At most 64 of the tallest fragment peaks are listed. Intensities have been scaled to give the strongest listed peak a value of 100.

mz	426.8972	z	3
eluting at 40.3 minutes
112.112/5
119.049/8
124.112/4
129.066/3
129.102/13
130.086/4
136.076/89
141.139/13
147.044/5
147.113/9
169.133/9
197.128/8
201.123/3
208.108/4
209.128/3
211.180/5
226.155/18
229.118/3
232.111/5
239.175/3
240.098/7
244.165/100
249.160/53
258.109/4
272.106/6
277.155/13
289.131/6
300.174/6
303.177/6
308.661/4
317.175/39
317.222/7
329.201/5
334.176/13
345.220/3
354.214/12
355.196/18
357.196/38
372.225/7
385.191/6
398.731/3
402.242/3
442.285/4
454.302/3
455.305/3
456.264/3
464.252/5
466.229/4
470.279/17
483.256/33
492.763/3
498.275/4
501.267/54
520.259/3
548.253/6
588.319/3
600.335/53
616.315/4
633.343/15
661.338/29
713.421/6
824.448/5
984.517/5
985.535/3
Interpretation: YLGMTLVEQPK
Match probability: 99%
Mods: none | Chemical formula: C58H95N13O17S | Calculated monoisotopic mass: 1277.6690 Da | Error: +0.6 ppm | Explained intensity: 67% | Cleavages seen: 8 of 10 | Protein match: Low density lipoprotein receptor adapter protein 1 (LDLRAP1, Q5SW96) | Location: 52-62 | Precursor neutral mass: 1277.670 Da | Order taken from the database: Y1-L2, M4-T5
Annotation: 129.102 -> y1-H2O, 130.086 -> y1-NH3, 136.076 -> immonium Y, 147.113 -> y1, 201.123 -> int(VE-CO), 226.155 -> y2-H2O, 229.118 -> int(VE), 240.098 -> int(EQ-H2O), 244.165 -> y2, 249.160 -> a2, 258.109 -> int(EQ), 277.155 -> b2, 334.176 -> b3, 354.214 -> y3-H2O, 355.196 -> y3-NH3, 372.225 -> y3, 398.731 -> y7-H2O 2+, 464.252 -> y8-H2O 2+, 483.256 -> y4-H2O, 492.763 -> y9-H2O 2+, 501.267 -> y4, 548.253 -> b5-H2O, 600.335 -> y5, 661.338 -> b6-H2O, 713.421 -> y6, 984.517 -> y9-H2O

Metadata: The biological material was derived from Homo sapiens. The peptides result from digestion with trypsin. Fragmentation | HCD.